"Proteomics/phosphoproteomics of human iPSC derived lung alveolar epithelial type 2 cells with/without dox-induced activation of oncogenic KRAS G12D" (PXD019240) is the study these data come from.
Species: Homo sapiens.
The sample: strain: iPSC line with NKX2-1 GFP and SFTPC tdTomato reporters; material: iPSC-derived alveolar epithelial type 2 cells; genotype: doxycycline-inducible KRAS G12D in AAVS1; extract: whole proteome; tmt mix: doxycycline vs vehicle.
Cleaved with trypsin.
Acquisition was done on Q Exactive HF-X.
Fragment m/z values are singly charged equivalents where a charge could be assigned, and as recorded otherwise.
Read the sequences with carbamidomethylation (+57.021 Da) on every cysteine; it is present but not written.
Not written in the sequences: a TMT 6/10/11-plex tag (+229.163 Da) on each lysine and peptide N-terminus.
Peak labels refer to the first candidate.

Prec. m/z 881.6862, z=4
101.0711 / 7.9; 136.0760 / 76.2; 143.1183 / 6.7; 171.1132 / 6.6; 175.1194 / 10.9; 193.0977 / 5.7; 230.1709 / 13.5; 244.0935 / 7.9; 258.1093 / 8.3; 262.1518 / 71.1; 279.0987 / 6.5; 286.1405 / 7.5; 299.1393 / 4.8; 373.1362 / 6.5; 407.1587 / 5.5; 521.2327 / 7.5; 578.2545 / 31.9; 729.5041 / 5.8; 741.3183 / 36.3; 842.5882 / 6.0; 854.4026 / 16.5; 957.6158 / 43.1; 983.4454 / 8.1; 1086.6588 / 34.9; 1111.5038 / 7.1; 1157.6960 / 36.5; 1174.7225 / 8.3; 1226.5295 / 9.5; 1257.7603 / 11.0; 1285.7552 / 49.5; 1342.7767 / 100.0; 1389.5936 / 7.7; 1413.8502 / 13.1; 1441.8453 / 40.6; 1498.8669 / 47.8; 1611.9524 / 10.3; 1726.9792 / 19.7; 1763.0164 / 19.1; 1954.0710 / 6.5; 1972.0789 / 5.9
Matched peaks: 175.1194 is y1 +R, 262.1518 is y2 +S, 521.2327 is y5 +GSD, 578.2545 is y6 +G, 741.3183 is y7 +Y, 854.4026 is y8 +I, 983.4454 is y9 +E, 1111.5038 is y10 +Q, 1226.5295 is y11 +D, 1389.5936 is y12 +Y, 729.5041 is b3 +KAA, 842.5882 is b4 +L, 957.6158 is b5 +D, 1086.6588 is b6 +E, 1157.6960 is b7 +A, 1285.7552 is b8 +Q, 1342.7767 is b9 +G, 1441.8453 is b10 +V, 1498.8669 is b11 +G, 1611.9524 is b12 +L, 1726.9792 is b13 +D, 1972.0789 is b16 +STG, 1954.0710 is b16-H2O, 1257.7603 is a8, 1413.8502 is a10, 143.1183 is GL-CO internal, 171.1132 is GL internal, 244.0935 is DQ internal, 258.1093 is QE internal, 279.0987 is YD internal, 286.1405 is GLD internal, 373.1362 is DQE internal, 407.1587 is YDQ internal, 101.0711 is imm Q, 136.0760 is imm Y, 230.1709 is whole tag
Suggested sequence: KAALDEAQGVGLDSTGYYDQEIYGGSDSR 99%
Mods: only the fixed ones
Theoretical neutral mass: 3522.7156 Da
Share of listed intensity explained: 95%
Bonds covered: 22 of 28
Protein's organism: Homo sapiens